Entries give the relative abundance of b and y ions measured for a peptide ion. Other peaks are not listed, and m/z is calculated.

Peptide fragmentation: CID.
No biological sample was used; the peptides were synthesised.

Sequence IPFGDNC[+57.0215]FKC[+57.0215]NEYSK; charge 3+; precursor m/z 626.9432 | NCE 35
199.108	3	y3++
211.144	30	b2
234.145	12	y2
358.213	19	b3
397.208	25	y3
400.666	16	y6++
415.234	4	b4
464.713	7	y7++
526.251	9	y4
530.261	49	b5
538.247	15	y8++
540.253	5	b9++
618.263	95	y9++
640.294	9	y5
644.304	5	b6
675.284	99	y10++
732.798	59	y11++
741.811	17	b12++
761.308	327	y12++
800.324	43	y6
804.334	10	b7
823.342	4	b13++
834.843	999	y13++
866.858	14	b14++
883.369	826	y14++
928.419	15	y7
951.403	13	b8
1075.488	2	y8
1079.498	5	b9
1349.561	5	y10

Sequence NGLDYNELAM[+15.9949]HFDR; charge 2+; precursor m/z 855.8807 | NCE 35
285.156	106	b3
290.146	84	y2
400.183	151	b4
437.214	260	y3
453.219	5	y7++
563.246	56	b5
574.273	788	y4
637.777	12	b11++
656.293	602	y10++
677.289	52	b6
711.311	9	b12++
713.806	544	y11++
721.309	533	y5
770.348	358	y12++
792.346	999	y6
798.859	395	y13++
806.332	377	b7
905.430	675	y7
919.416	115	b8
990.453	99	b9
1034.472	396	y8
1137.488	135	b10
1148.515	636	y9
1274.547	165	b11
1311.579	451	y10
1421.615	115	b12
1426.606	433	y11
1536.642	186	b13
1539.690	8	y12

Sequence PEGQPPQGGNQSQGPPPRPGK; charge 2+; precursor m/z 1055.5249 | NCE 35
412.183	38	b4
457.288	3	y4
509.235	21	b5
554.341	19	y5
606.288	2	b6
651.394	21	y6
660.344	7	y13++
688.855	5	y14++
734.347	23	b7
748.446	74	y7
791.368	8	b8
801.411	32	y16++
805.468	89	y8
848.390	11	b9
849.937	999	y17++
905.435	88	b18++
933.526	76	y9
942.477	175	y19++
953.961	16	b19++
962.433	26	b10
982.472	47	b20++
1006.998	68	y20++
1020.559	74	y10
1090.491	15	b11
1148.617	18	y11
1177.523	7	b12
1262.660	29	y12
1305.582	46	b13
1319.682	51	y13
1362.603	27	b14
1376.703	108	y14
1459.656	11	b15
1504.761	9	y15
1556.709	3	b16
1601.814	65	y16
1698.867	110	y17
1809.863	7	b18
1826.926	1	y18
1883.947	4	y19
1963.937	1	b20

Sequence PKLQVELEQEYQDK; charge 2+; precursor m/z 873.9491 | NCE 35
262.140	47	y2
339.239	132	b3
390.198	99	y3
467.298	103	b4
469.271	42	b8++
470.206	45	y7++
533.301	13	b9++
553.262	369	y4
566.366	279	b5
591.270	20	y9++
679.354	35	b11++
682.304	255	y5
695.409	356	b6
704.833	8	y11++
743.383	80	b12++
761.375	28	y12++
800.896	926	b13++
808.493	442	b7
810.363	596	y6
825.423	380	y13++
937.535	377	b8
939.405	500	y7
1052.490	592	y8
1065.594	264	b9
1181.532	999	y9
1194.636	478	b10
1280.600	645	y10
1357.700	273	b11
1408.659	377	y11
1485.758	208	b12
1521.743	683	y12
1600.785	134	b13

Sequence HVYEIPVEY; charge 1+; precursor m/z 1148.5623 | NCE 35
400.198	25	b3
410.192	2	y3
507.245	123	y4
529.241	218	b4
620.329	51	y5
642.325	999	b5
739.377	27	b6
749.372	4	y6
838.446	117	b7
912.435	43	y7
967.488	313	b8
1011.503	3	y8

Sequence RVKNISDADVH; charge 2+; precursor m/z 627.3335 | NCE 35
255.145	480	y2
256.177	84	b2
349.719	13	b6++
370.172	11	y3
384.272	31	b3
407.233	15	b7++
435.701	5	y8++
441.209	227	y4
498.315	35	b4
500.265	179	b9++
549.799	195	b10++
556.236	63	y5
643.268	11	y6
698.431	15	b6
813.458	397	b7
870.395	10	y8
884.495	49	b8
999.522	999	b9
1098.590	880	b10

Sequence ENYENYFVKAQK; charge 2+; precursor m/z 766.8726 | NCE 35
244.093	63	b2
275.171	88	y2
346.208	531	y3
407.156	162	b3
442.255	7	y7++
474.303	737	y4
499.277	143	y8++
536.199	98	b4
563.798	99	y9++
573.372	495	y5
594.272	18	b9++
629.791	21	b10++
645.330	999	y10++
650.242	66	b5
693.820	113	b11++
702.351	741	y11++
720.440	842	y6
813.305	90	b6
883.504	583	y7
960.373	96	b7
997.547	965	y8
1059.442	201	b8
1126.589	487	y9
1187.537	54	b9
1258.574	183	b10
1289.652	206	y10
1386.632	272	b11
1403.695	4	y11